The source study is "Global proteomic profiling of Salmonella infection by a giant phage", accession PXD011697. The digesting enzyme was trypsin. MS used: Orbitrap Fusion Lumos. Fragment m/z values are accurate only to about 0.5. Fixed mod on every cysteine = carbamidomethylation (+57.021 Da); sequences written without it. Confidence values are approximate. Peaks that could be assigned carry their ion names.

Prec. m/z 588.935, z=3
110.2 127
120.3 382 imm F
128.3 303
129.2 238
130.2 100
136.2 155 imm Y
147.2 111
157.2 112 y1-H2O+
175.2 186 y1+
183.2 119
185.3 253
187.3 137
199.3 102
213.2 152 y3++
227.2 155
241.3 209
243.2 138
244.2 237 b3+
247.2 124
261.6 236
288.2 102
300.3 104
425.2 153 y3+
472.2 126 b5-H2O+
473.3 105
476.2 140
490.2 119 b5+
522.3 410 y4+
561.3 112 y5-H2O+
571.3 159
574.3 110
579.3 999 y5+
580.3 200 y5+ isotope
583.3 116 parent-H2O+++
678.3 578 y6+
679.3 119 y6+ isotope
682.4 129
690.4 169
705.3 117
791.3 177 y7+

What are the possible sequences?
AGDMDYSSFLVGPSYR
Chance of being right: 99%

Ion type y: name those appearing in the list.
y1, y3, y4, y5, y6 and y7.

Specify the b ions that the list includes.
b3 and b5.

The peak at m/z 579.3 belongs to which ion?
The peak at m/z 579.3 comes from y5+, that is, the last 5 residues (GPSYR), charge 1+.

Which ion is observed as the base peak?
The peak at m/z 579.3 is the ion y5+, which here means the last 5 residues (GPSYR), charge 1+.